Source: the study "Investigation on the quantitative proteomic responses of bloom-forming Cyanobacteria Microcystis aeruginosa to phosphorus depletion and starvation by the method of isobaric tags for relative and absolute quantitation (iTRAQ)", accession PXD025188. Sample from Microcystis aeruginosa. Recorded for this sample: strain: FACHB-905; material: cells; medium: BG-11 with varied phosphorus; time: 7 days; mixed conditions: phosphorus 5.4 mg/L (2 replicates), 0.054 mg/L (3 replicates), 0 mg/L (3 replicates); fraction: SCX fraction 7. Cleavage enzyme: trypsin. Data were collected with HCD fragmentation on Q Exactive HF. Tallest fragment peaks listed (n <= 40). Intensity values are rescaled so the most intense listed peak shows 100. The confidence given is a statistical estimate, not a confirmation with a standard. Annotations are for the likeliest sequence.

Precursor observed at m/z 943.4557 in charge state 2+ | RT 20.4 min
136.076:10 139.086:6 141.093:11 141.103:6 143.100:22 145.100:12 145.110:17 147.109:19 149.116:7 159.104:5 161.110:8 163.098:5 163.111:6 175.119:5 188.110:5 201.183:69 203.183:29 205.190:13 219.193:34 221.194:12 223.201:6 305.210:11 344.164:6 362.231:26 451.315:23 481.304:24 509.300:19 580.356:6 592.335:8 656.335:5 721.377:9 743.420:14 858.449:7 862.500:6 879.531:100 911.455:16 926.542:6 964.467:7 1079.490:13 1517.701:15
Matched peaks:
- 451.315: y1
- 580.356: y2
- 743.420: y3
- 858.449: y4
- 362.231: b1
- 509.300: b2
- 656.335: b3
- 592.335: b3-CH4SO
- 721.377: b4-CH4SO
- 964.467: b6-CH4SO
- 1079.490: b7-CH4SO
- 481.304: a2
- 911.455: p-CH4SO^2
- 136.076: imm. Y
- 305.210: tag ion
Possible identities:
1. (+304.21)-GFM(+15.99)EQDDYEK(+304.21) (99%)
PTMs: an iTRAQ 8-plex tag on the N-terminus, oxidation on M3 and an iTRAQ 8-plex tag on K10
Chemical formula: C68[13C]14H124N18[15N]2O28S
Calculated mass: 1884.9025 Da
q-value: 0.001
Protein: Sulfate adenylyltransferase (sat, B0JW81)
Position in protein: 61-70
Taxon: Microcystis aeruginosa